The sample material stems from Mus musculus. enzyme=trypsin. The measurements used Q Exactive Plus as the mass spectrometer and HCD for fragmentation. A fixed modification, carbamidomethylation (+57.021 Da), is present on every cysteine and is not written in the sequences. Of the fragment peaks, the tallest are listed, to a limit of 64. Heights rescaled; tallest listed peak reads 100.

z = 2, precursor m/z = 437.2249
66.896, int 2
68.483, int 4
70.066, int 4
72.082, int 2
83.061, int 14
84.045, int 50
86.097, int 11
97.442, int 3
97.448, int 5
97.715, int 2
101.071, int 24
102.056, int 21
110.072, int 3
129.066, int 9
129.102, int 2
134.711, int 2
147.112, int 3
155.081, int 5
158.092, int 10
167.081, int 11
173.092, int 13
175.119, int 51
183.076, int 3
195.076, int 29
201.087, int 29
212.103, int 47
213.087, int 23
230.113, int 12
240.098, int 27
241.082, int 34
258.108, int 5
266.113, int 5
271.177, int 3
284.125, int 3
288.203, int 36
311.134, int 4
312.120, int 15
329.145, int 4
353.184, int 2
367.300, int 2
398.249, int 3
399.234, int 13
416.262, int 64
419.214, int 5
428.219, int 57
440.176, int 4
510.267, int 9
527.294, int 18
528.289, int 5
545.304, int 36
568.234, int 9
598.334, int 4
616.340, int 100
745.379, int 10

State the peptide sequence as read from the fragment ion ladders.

The precursor m/z of 437.2249 at charge 2+ translates to a neutral mass of 872.435 Da.

The y series is read from the C-terminus and starts from water plus a proton (19.018):
y1 175.119: +156.101 = R
y2 288.203: +113.084 = L/I
y3 416.262: +128.059 = Q
y4 545.304: +129.042 = E
y5 616.340: +71.036 = A
y6 745.379: +129.039 = E
Whole peptide (MH+) minus the last y ion: 128.06 = Q

Start at 1.007 (a proton) and follow the b series from the N-terminus:
b2 258.108: +257.101 = possibly A + W, or C(+57.02) + P, or E + Q (order not shown)
b3 329.145: +71.037 = A

Matched to QEAEQLR, 872.435 Da calc. The mass differences alone cannot distinguish L from I.

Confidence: 99%
Peak assignments: 84.045: imm. E-H2O; 86.097: imm. L/I; 101.071: a1; 102.056: imm. E; 158.092: y1-NH3; 173.092: internal EA-CO; 175.119: y1; 183.076: internal EA-H2O; 201.087: internal EA; 230.113: a2; 240.098: b2-H2O; 241.082: b2-NH3; 258.108: b2; 271.177: y2-NH3; 288.203: y2; 311.134: b3-H2O; 312.120: b3-NH3; 329.145: b3; 398.249: y3-H2O; 399.234: y3-NH3; 416.262: y3; 428.219: p-H2O^2; 440.176: b4-H2O; 527.294: y4-H2O; 545.304: y4; 568.234: b5-H2O; 598.334: y5-H2O; 616.340: y5; 745.379: y6